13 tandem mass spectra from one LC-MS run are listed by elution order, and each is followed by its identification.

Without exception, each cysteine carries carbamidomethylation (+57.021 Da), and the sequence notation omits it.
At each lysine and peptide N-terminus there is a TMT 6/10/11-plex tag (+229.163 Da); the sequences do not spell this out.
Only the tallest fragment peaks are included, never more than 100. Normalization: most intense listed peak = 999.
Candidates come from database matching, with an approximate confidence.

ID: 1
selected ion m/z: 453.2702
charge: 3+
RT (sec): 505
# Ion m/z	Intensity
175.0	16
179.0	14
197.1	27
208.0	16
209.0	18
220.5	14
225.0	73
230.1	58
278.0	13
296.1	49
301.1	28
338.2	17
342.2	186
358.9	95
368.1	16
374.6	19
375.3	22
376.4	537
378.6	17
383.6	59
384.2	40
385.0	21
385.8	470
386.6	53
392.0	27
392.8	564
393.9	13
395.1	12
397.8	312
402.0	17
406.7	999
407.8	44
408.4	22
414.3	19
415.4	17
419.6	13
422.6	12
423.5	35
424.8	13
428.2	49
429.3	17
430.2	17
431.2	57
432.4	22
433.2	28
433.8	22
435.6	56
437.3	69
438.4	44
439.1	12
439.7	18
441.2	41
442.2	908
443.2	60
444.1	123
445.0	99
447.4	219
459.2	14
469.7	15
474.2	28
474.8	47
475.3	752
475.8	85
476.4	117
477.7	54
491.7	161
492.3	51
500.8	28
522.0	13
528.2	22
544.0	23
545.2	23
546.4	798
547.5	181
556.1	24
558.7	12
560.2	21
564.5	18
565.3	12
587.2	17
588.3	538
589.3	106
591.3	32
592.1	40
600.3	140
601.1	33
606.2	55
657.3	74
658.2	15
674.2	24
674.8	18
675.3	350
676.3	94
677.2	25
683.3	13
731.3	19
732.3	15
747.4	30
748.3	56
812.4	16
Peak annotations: y1 +K 376.4; y2 +V 475.3; y3 +A 546.4; y4²⁺ +H 342.2; y5²⁺ +S 385.8; y7²⁺ +TE 500.8; b3 +QTE 588.3; b4 +S 675.3; b5²⁺ +H 406.7; b6²⁺ +A 442.2; b4-H2O 657.3; b5-H2O²⁺ 397.8; a2 431.2; b7²⁺ or y7-H2O²⁺ 491.7; prec-H2O³⁺ 447.4; y3 13C 547.5; b3 13C 589.3; b4-H2O 13C 658.2; b4 13C 676.3
Candidate: QTESHAVK
Certainty: secure
Competing matches: none close
Mods: only the fixed ones
Molecular formula: C53[13C]8H102N14[15N]2O18
Species: Escherichia coli

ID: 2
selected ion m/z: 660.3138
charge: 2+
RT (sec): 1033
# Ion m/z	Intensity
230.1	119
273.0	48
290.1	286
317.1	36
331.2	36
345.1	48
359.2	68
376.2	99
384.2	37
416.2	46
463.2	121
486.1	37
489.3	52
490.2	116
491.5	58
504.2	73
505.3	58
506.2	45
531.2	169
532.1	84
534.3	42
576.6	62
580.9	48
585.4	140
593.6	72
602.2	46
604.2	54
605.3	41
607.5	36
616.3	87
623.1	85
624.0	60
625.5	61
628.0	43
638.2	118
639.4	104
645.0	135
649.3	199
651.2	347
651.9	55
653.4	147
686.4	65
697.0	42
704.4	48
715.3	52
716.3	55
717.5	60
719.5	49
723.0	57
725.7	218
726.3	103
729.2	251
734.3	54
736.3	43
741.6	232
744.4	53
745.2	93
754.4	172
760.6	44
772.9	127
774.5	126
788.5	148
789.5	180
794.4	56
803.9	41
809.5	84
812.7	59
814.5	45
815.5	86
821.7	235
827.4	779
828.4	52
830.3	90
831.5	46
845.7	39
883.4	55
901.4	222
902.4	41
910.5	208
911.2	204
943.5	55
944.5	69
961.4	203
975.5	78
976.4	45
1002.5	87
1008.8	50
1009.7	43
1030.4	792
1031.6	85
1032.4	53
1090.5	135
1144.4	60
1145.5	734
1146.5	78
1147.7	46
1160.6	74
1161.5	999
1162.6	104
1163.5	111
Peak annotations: y2 +DR 290.1; y6 830.3; y7 +M 961.4; b1 +E 359.2; b2 +M 490.2; b3 +Y 653.4; b4 +T 754.4; b5 +F 901.4; b6 +E 1030.4; b7 +D 1145.5; y5-H2O 649.3; y7-H2O 943.5; b4-H2O 736.3; b5-H2O 883.4; a1 331.2; a6 1002.5; prec-H2O²⁺ 651.2; y6 13C 831.5; b5 13C 902.4; b6 13C 1031.6; b7 13C 1146.5
Candidate: EMYTFEDR
Certainty: secure
Competing matches: none close
Mods: only the fixed ones
Molecular formula: C55[13C]4H87N12[15N]O19S
Species: Escherichia coli

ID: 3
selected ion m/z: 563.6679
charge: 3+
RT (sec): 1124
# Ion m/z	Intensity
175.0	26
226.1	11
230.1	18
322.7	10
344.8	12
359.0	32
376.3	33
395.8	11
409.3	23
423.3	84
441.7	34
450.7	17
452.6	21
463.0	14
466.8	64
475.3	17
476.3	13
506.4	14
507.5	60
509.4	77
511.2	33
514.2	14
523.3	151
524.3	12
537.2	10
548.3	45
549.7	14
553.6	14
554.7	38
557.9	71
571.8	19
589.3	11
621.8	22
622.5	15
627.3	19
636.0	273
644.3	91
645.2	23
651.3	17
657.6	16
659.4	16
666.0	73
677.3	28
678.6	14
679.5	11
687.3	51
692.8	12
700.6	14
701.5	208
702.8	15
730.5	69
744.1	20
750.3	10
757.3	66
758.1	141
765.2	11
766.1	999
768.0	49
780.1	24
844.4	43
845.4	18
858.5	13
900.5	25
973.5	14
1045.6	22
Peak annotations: y1 +R 175.0; y5 644.3; y6 +L 757.3; y7 +S 844.4; y9²⁺ +KE 666.0; b3²⁺ +EKE 423.3; b4²⁺ +S 466.8; b5 +L 1045.6; b5²⁺ 523.3; b7²⁺ +PQ 636.0; b8²⁺ +M 701.5; b9²⁺ +L 758.1; y5 13C 645.2
Candidate: EKESLPQMLR
Certainty: secure
Competing matches: none close
Mods: only the fixed ones
Molecular formula: C68[13C]8H131N17[15N]2O21S
Species: Escherichia coli

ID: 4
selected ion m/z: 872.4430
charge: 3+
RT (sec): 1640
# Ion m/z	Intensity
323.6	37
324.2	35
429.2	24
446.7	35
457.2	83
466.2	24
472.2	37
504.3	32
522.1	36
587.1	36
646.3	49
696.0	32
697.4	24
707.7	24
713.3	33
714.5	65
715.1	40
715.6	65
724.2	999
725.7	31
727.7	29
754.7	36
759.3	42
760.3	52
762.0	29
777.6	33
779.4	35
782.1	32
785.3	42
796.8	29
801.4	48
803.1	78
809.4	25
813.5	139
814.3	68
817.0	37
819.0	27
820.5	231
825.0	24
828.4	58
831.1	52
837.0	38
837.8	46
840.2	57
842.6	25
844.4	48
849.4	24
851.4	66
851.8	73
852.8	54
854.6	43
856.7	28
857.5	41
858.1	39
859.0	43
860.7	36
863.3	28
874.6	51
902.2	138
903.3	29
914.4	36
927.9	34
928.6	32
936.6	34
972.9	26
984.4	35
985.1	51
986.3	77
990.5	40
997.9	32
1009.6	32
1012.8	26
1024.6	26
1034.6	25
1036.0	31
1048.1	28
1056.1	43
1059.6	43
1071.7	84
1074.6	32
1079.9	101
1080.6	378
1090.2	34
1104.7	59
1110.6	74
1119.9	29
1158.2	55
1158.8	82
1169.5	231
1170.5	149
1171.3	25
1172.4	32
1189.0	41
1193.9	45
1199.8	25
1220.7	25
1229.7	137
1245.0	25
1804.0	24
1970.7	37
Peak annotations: y3 +KNR 646.3; y11²⁺ 724.2; y13²⁺ +SD 825.0; y15²⁺ +PG 902.2; y18²⁺ +PCV 1079.9; y20²⁺ +GV 1158.2; b3 +AGV 457.2; b6 +PCV 813.5; b10 1169.5; a3 429.2; b6 13C 814.3; b10 13C 1170.5
Candidate: AGVPCVPGSDGPLGDDMDKNR
Certainty: secure
Competing matches: none close
Mods: only the fixed ones
Molecular formula: C103[13C]8H181N29[15N]2O37S2
Species: Escherichia coli

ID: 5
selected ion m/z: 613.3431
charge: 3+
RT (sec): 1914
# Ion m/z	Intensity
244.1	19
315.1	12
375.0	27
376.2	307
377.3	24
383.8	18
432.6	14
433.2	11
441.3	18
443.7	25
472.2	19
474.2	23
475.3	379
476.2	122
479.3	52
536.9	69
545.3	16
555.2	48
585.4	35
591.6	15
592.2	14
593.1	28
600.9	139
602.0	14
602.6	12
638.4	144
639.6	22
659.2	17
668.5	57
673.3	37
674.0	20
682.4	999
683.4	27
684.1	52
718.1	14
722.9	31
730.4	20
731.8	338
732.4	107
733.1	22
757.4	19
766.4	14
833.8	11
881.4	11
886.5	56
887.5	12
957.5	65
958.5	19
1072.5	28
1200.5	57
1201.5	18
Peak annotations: y1 +K 376.2; y2 +V 475.3; y3 +Y 638.4; y10²⁺ 684.1; b3 +EIL 585.4; b6 +GDE 886.5; b6²⁺ 443.7; b7 +A 957.5; b7²⁺ 479.3; b8 +D 1072.5; b8²⁺ 536.9; b9 +Q 1200.5; b9²⁺ 600.9; b10²⁺ +Y 682.4; b11²⁺ +V 731.8; b10-H2O²⁺ 673.3; b11-H2O²⁺ 722.9; y1 13C 377.3; y2 13C 476.2; y3 13C 639.6; b6 13C 887.5; b7 13C 958.5; b9 13C 1201.5
Candidate: EILGDEADQYVK
Certainty: secure
Competing matches: none close
Mods: only the fixed ones
Molecular formula: C76[13C]8H134N16[15N]2O27
Species: Escherichia coli

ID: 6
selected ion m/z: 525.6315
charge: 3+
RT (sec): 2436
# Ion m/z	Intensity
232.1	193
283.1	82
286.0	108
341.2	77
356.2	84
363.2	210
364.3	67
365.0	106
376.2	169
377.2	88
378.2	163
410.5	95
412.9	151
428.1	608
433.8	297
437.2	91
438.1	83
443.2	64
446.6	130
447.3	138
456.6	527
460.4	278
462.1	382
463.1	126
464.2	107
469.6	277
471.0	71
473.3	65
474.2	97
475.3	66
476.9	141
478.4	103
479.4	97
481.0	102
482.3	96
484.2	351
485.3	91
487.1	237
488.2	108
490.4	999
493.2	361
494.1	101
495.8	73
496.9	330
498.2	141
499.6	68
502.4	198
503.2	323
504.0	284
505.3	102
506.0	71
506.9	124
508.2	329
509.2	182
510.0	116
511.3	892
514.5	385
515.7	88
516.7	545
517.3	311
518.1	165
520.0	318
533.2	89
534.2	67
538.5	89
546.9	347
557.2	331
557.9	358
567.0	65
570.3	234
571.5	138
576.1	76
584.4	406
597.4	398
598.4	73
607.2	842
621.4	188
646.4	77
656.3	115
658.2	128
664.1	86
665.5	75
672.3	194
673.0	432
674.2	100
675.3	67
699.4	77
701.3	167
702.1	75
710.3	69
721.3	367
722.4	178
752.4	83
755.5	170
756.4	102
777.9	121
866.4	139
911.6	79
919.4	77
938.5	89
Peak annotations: y2 +GR 232.1; y3 +M 363.2; y4 +V 462.1; y5 +A 533.2; y7 +GM 721.3; y9 +VV 919.4; y9²⁺ 460.4; b4 656.3; b5 +V 755.5; b6²⁺ +V 428.1; b7 +G 911.6; b7²⁺ 456.6; b9²⁺ +MA 557.2; b10²⁺ +V 607.2; prec-H2O³⁺ 520.0; y3 13C 364.3; y4 13C 463.1; y7 13C 722.4; b5 13C 756.4
Candidate: QQIGVVGMAVMGR
Certainty: probable
Competing matches: none close
Mods: only the fixed ones
Molecular formula: C64[13C]4H120N19[15N]O18S2
Species: Escherichia coli

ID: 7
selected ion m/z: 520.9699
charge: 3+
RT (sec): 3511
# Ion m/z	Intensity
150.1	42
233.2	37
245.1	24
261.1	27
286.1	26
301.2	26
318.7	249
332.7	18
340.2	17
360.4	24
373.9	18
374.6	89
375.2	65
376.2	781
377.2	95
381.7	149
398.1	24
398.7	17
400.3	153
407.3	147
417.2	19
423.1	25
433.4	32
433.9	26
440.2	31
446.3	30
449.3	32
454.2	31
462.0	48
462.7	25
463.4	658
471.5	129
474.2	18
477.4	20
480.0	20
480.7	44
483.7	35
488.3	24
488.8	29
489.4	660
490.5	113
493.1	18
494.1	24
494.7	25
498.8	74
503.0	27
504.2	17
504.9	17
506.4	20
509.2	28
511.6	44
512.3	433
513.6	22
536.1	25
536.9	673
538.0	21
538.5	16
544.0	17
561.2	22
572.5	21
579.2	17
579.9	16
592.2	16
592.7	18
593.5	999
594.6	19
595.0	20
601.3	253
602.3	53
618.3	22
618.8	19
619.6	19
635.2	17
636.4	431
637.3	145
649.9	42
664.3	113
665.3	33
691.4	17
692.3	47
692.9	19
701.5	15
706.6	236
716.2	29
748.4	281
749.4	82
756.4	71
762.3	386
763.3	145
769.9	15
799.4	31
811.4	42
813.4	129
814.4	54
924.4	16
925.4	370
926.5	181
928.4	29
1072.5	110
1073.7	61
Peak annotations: y1 +K 376.2; y2 +I 489.4; y3 +F 636.4; y3²⁺ 318.7; y4 +Y 799.4; y4²⁺ 400.3; b4 691.4; b5 +A 762.3; b5²⁺ 381.7; b6 +Y 925.4; b6²⁺ 463.4; b7 +F 1072.5; b7²⁺ 536.9; b8²⁺ +I 593.5; y2 13C 490.5; y3 13C 637.3; b5 13C 763.3; b6 13C 926.5; b7 13C 1073.7
Candidate: FAENAYFIK
Certainty: secure
Competing matches: none close
Mods: only the fixed ones
Molecular formula: C70[13C]8H115N13[15N]2O18
Species: Escherichia coli

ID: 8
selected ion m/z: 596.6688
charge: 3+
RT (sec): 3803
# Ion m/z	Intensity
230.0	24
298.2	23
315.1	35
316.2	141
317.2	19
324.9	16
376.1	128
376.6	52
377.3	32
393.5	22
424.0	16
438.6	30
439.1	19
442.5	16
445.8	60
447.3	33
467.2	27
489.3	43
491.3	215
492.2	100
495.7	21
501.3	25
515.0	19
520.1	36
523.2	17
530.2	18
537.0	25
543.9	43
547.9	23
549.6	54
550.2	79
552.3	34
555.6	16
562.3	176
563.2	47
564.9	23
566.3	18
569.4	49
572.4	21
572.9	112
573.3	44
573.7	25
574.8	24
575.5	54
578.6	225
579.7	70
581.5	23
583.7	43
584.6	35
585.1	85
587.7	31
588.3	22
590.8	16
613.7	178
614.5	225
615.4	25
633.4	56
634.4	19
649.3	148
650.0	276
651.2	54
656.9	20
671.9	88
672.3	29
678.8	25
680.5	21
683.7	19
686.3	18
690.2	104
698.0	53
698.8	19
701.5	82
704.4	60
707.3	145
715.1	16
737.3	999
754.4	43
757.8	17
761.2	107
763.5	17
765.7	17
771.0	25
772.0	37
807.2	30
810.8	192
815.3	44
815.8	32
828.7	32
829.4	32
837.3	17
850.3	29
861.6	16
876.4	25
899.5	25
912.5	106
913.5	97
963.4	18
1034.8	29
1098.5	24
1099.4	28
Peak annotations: y1 +K 376.1; y2 +D 491.3; y3 +A 562.3; y4 +A 633.4; y5 +G 690.2; y6 +W 876.4; b6 912.5; b7 +W 1098.5; b8²⁺ +G 578.6; b9²⁺ +A 613.7; b10²⁺ +A 649.3; b11²⁺ +D 707.3; y5-H2O 672.3; y3 13C 563.2; y4 13C 634.4
Candidate: YTYLAAWGAADK
Certainty: probable
Competing matches: none close
Mods: only the fixed ones
Molecular formula: C79[13C]8H128N16[15N]2O22
Species: Escherichia coli

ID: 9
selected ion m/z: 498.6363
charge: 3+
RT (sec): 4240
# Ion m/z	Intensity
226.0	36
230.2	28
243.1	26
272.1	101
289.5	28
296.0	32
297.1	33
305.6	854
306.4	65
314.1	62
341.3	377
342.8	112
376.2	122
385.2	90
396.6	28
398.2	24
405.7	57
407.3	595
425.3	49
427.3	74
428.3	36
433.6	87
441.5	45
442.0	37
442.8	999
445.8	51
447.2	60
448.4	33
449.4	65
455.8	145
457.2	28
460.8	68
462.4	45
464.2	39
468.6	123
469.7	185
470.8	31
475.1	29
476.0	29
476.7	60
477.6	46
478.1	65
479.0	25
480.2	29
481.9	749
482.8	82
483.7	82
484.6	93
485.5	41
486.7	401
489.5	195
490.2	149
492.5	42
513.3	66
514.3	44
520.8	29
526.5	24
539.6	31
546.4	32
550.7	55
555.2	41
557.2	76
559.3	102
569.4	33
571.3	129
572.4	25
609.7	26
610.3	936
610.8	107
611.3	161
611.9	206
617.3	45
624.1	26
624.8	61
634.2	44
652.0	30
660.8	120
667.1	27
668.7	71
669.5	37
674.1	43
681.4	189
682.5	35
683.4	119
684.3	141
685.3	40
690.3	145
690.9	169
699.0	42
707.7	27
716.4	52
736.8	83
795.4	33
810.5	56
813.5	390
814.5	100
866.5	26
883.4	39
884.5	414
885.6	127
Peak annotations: y2 +PR 272.1; y3 +L 385.2; y4 +Q 513.3; y5 +P 610.3; y5²⁺ 305.6; y6 +A 681.4; y6²⁺ 341.3; y7 +E 810.5; b3 +IVE 571.3; b4 +L 684.3; b4²⁺ 342.8; b5 +E 813.5; b5²⁺ 407.3; b6 +A 884.5; b6²⁺ 442.8; b9²⁺ +PQL 611.9; b3 13C 572.4; y6 13C 682.5; b4 13C 685.3; b5 13C 814.5; b6 13C 885.6
Candidate: IVELEAPQLPR
Certainty: secure
Competing matches: none close
Mods: only the fixed ones
Molecular formula: C65[13C]4H117N16[15N]O19
Species: Escherichia coli

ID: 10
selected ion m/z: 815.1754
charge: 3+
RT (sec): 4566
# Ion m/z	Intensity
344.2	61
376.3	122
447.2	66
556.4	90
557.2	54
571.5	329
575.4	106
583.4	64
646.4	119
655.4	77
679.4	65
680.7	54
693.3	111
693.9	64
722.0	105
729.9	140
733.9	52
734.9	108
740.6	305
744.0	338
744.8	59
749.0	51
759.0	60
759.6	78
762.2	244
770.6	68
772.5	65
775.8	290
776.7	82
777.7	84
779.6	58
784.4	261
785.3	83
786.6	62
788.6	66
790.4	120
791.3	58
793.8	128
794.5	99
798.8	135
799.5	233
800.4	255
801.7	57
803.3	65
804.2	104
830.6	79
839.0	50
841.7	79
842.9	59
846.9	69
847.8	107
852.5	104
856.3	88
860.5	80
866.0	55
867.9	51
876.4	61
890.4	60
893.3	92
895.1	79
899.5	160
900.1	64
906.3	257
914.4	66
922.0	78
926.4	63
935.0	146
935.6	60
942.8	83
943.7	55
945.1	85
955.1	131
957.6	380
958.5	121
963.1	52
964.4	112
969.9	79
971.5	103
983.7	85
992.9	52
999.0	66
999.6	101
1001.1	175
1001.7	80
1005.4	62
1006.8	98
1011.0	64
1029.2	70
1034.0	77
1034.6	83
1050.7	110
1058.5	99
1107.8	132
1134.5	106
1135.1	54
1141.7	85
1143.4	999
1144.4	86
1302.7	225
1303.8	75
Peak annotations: y1 +K 376.3; y3 +QA 575.4; y4 +A 646.4; y5 +L 759.6; y6 +T 860.5; y7 +P 957.6; y8 +T 1058.5; y10 +PF 1302.7; y11²⁺ +K 830.6; y12²⁺ +E 895.1; y14²⁺ +LV 1001.1; y15²⁺ +V 1050.7; b1 +N 344.2; b3 +VL 556.4; b4 +V 655.4; b5 +E 784.4; b6 +K 1141.7; b6²⁺ 571.5; b8²⁺ +PF 693.3; b9²⁺ +T 744.0; b12²⁺ +PTL 899.5; b13²⁺ +A 935.0; b14²⁺ +Q 999.0; b15²⁺ +A 1034.6; b9-H2O²⁺ 734.9; b5 13C 785.3; y7 13C 958.5; y10 13C 1303.8
Candidate: NVLVEKPFTPTLAQAK
Certainty: secure
Competing matches: none close
Mods: only the fixed ones
Molecular formula: C105[13C]12H194N23[15N]3O29
Species: Escherichia coli

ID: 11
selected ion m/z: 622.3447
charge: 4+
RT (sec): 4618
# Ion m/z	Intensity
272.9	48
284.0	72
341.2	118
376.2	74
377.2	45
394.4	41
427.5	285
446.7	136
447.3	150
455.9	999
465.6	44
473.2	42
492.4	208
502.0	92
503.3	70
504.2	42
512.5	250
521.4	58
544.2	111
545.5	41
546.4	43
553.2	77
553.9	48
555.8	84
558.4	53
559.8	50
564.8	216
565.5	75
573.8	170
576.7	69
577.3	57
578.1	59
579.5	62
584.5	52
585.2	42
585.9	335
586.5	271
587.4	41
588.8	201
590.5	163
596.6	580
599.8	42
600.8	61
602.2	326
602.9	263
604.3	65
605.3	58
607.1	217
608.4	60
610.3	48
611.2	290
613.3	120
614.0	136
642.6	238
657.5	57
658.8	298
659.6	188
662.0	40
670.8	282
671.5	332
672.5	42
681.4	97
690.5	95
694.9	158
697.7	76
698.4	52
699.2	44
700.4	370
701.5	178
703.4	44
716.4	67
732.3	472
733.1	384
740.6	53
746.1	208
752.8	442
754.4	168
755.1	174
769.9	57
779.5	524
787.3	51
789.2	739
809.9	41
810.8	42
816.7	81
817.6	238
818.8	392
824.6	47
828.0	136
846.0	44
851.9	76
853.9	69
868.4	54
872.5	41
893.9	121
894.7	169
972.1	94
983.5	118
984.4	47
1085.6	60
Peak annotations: y1 +K 376.2; y2 +A 447.3; y4 +HP 681.4; y6²⁺ +TA 427.5; y7²⁺ +G 455.9; y8²⁺ +L 512.5; y9²⁺ +F 585.9; y10²⁺ +L 642.6; y15³⁺ 596.6; b2 +DQ 473.2; b4 +LN 700.4; b7 +PGE 983.5; b9²⁺ +YG 602.2; b10²⁺ +L 658.8; b11²⁺ +F 732.3; b12²⁺ +L 789.2; b16²⁺ 972.1; b5-H2O 779.5; y12²⁺ or y5 752.8; b4 13C 701.5; b7 13C 984.4
Candidate: DQLNPGEYGLFLGTAHPAK
Certainty: secure
Competing matches: none close
Mods: only the fixed ones
Molecular formula: C108[13C]8H178N26[15N]2O32
Species: Escherichia coli

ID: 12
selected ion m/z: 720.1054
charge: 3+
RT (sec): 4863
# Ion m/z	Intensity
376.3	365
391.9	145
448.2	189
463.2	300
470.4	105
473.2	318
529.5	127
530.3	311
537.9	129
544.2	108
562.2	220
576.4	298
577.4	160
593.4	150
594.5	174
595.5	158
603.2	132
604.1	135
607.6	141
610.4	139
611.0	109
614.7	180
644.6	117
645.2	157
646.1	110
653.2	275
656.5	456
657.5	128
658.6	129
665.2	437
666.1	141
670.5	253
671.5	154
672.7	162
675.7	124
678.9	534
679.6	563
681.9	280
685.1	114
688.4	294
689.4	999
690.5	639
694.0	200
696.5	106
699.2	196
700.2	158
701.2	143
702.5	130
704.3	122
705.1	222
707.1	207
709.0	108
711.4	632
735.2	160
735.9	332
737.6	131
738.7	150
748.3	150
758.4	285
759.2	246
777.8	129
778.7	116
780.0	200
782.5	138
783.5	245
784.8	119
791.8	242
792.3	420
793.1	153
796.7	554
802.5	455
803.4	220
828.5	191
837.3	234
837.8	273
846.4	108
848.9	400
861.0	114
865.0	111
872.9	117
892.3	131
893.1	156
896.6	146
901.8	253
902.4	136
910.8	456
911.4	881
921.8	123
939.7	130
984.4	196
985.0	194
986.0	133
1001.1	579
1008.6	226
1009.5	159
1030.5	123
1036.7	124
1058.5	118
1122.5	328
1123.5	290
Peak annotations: y1 +K 376.3; y2 +S 463.2; y3 +L 576.4; y4 +I 689.4; y5 +I 802.5; y6 +H 939.7; b2 +WQ 544.2; b3 +T 645.2; b4 +H 782.5; b6 +LI 1008.6; b7 +N 1122.5; b8²⁺ +P 610.4; b9²⁺ +H 678.9; b11²⁺ +II 792.3; b12²⁺ +L 848.9; b13²⁺ +S 892.3; y5 13C 803.4; b6 13C 1009.5; b7 13C 1123.5
Candidate: WQTHLINPHIILSK
Certainty: secure
Competing matches: none close
Mods: only the fixed ones
Molecular formula: C96[13C]8H166N24[15N]2O23
Species: Escherichia coli

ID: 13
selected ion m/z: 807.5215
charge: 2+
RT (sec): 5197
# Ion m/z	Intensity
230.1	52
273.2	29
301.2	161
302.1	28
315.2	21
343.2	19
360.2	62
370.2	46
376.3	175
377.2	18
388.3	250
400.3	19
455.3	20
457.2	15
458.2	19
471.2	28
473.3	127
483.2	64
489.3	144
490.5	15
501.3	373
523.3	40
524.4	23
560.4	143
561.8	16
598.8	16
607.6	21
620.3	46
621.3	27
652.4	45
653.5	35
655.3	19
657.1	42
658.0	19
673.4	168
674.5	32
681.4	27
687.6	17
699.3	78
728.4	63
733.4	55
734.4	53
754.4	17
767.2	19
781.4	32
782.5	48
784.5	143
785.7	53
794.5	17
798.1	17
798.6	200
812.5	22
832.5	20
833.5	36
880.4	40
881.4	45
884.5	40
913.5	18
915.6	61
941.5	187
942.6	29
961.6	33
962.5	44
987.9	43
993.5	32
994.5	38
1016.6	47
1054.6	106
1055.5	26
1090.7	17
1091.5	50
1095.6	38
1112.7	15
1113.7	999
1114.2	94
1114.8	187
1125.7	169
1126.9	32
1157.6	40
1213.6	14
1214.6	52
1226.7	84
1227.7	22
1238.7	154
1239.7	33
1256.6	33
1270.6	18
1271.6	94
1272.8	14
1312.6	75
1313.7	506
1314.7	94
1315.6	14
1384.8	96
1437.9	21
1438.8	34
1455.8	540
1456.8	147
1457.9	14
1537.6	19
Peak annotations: y1 +K 376.3; y2 +L 489.3; y3 +A 560.4; y4 +L 673.4; y6 +IE 915.6; y7 +T 1016.6; y8 +P 1113.7; y9 +L 1226.7; y10 +S 1313.7; b1 +A 301.2; b2 +S 388.3; b3 +L 501.3; b5 +PT 699.3; b6 +I 812.5; b7 +E 941.5; b8 +L 1054.6; b9 +A 1125.7; b10 +L 1238.7; y8-H2O 1095.6; b2-H2O 370.2; b3-H2O 483.2; b5-H2O 681.4; b6-H2O 794.5; a1 273.2; a2 360.2; a3 473.3; y5-H2O or a6 784.5; prec-H2O²⁺ 798.6; y1 13C 377.2; y2 13C 490.5; y4 13C 674.5; b7 13C 942.6; b8 13C 1055.5; y9 13C 1227.7; b10 13C 1239.7; y10 13C 1314.7
Candidate: ASLPTIELALK
Certainty: secure
Competing matches: none close
Mods: only the fixed ones
Molecular formula: C69[13C]8H134N14[15N]2O20
Species: Escherichia coli

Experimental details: Sampled organism(s): Escherichia coli. The study tests how a high-abundance recombinant protein (BSA) interferes with quantification of E. coli host cell proteins in TMT-multiplexed carrier-proteome experiments. It compares MS2 and MS3 (SPS with real-time search) acquisition methods and introduces an interference detection channel to flag co-isolation and co-fragmentation. Conditions of this sample: strain: DH5-alpha; material: cell lysate digest; medium: LB broth. Protease used: trypsin. Instrument: Orbitrap Fusion, CID. Fragment tolerance: 0.5 m/z.